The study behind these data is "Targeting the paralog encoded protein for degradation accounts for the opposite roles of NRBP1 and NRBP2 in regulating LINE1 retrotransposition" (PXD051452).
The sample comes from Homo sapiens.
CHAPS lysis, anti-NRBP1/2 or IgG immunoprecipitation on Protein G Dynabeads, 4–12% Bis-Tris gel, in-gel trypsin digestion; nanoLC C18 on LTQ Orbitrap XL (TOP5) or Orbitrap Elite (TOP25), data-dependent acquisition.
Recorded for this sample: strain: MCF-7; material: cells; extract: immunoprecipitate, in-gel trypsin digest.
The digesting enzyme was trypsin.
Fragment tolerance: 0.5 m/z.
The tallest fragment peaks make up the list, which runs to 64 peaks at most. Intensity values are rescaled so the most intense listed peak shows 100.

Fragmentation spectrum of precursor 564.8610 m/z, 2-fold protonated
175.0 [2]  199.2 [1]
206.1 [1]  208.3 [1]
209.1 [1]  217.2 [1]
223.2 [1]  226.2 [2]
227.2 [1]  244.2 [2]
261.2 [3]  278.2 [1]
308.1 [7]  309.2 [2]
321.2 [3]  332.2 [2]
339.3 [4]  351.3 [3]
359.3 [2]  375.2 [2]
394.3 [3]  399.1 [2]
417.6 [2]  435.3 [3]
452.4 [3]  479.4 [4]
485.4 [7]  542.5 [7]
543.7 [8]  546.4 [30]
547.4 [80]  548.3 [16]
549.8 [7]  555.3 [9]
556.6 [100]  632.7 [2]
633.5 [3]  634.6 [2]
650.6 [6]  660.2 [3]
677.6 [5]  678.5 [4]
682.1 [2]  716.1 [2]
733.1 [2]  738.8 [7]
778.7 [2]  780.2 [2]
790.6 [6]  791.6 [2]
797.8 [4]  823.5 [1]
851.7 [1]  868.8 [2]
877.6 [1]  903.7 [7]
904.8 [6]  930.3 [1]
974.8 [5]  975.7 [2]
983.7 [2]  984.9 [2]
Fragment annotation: 261.2 y2 +NK, 332.2 y3 +A, 479.4 y4 +F, 677.6 y6 +VV, 790.6 y7 +L, 903.7 y8 +I, 974.8 y9 +A, 226.2 b2 +(+26.02)-KA, 339.3 b3 +I, 452.4 b4 +L, 650.6 b6 +VV, 797.8 b7 +F, 868.8 b8 +A, 633.5 b6-NH3, 634.6 b6-NH3 M+1, 791.6 y7 M+1, 975.7 y9 M+1
Best hit: (+26.02)-KAILVVFANK
Probability correct: 85%
Runners-up: another sequence or form - 15%
PTMs: an acetaldehyde adduct on the N-terminus
Theoretical neutral mass: 1127.7067 Da
Precursor mass error: +0.7 ppm
Bonds covered: 7 of 9